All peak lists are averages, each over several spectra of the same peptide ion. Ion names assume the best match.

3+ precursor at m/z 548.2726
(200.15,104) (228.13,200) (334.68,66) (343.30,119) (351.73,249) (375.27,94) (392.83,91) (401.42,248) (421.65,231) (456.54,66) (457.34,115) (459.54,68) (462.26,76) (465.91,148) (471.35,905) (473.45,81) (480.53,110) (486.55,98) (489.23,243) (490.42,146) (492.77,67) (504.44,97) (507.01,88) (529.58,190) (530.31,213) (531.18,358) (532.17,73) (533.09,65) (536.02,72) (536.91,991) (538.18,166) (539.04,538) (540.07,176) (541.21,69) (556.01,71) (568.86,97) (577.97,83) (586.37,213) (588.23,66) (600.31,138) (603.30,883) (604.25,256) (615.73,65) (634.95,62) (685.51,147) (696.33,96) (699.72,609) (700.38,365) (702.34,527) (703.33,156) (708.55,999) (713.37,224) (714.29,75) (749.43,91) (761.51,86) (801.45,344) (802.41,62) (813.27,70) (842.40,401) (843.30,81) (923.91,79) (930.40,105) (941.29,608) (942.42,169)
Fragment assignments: y3 at 375.27, y4 at 489.23, y5 at 603.30, y6 at 702.34, y6(2+) at 351.73, y7 at 801.45, y7(2+) at 401.42, y8 at 930.40, y8(2+) at 465.91, y12(2+) at 708.55, b2 at 228.13, b5 at 600.31, b6 at 713.37, b7 at 842.40, b7(2+) at 421.65, b8(2+) at 471.35, b10(2+) at 577.97, b6-NH3 at 696.33, b8-H2O(2+) at 462.26, b10-H2O(2+) at 568.86, a2 at 200.15, y5+i at 604.25, y6+i at 703.33, b6+i at 714.29, y7+i at 802.41, b7+i at 843.30
Peptide: NIEENIEVVNNNNK [near certain]
Modified residues: none | Explained intensity: 51% | Stretches of unproven order: N1-I2, E3-N5, N12-K14

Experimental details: The material is from Plasmodium falciparum. Method used for fragmentation: CID. MS2 resolution: low (0.5 m/z tolerance).